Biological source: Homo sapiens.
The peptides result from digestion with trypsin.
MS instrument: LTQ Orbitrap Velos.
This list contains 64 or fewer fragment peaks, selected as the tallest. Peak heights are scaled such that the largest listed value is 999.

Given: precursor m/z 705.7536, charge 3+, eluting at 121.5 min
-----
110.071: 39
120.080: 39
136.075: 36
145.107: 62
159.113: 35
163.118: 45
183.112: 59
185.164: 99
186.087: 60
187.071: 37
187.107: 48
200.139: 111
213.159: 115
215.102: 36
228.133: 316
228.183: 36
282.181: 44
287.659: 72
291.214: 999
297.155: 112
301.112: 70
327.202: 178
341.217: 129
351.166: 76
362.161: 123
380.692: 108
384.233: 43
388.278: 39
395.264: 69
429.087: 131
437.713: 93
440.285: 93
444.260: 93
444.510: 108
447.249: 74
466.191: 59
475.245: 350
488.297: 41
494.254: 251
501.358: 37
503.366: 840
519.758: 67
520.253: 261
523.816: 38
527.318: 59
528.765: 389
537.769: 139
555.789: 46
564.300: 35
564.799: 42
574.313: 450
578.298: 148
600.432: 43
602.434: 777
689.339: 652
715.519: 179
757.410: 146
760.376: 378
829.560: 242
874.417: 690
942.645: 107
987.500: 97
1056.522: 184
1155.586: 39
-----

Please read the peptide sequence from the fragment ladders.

The neutral mass calculated from the precursor m/z 705.7536 and charge 3+ is 2114.239 Da.

y series, reading in from the C-terminus, initial value water plus a proton (19.018):
y1 291.214: +272.196 = K(+144.10)
y3 503.366: +212.152 = a gap that may be L/I + V (this step gives no order)
y4 602.434: +99.068 = V
y5 715.519: +113.085 = L/I
y6 829.560: +114.041 = N
y7 942.645: +113.085 = L/I
Gap from the last y ion to MH+: 1172.60 = residues not identified by this step

b series | from N-terminus | start H+ (1.007):
b2 362.161: +361.154 = a gap that may be C(+57.02) + G, after taking off the terminal +144.10 (this step gives no order)
b3 475.245: +113.084 = L/I
b4 574.313: +99.068 = V
b5 689.339: +115.026 = D
b6 760.376: +71.037 = A
b7 874.417: +114.041 = N
b8 987.500: +113.083 = L/I

Between the cleavages of b 987.500 and y 942.645, by the precursor mass: 186.11 = a gap that may be S + V (this step gives no order)

What the steps support is [361.154 Da]LVDANL[186.11 Da]LNLV[212.152 Da]K(+144.10); they leave the rest open. L = Leu or Ile.

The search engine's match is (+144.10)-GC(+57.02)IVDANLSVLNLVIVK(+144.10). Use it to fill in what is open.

361.154 = (+144.10)-GC(+57.02) (calculated 361.154)
186.11 = SV (calculated 186.100)
212.152 = IV (calculated 212.152)
Total: 2114.238 Da calculated, 2114.239 Da from the precursor.

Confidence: 99%
Labelled peaks: 159.113 int(SV-CO) | 185.164 int(IV-CO) | 186.087 int(AN) | 187.071 int(DA) | 187.107 int(SV) | 200.139 int(NL-CO) | 213.159 int(IV) | 215.102 int(VD) | 228.133 int(NL) | 291.214 y1 | 301.112 int(DAN) | 327.202 int(VLN) | 341.217 int(LNL) | 362.161 b2 | 440.285 int(VLNL) | 447.249 a3 | 475.245 b3 | 503.366 y3 | 574.313 b4 | 602.434 y4 | 689.339 b5 | 715.519 y5 | 760.376 b6 | 829.560 y6 | 874.417 b7 | 942.645 y7 | 987.500 b8 | 1056.522 b9-H2O | 1155.586 b10-H2O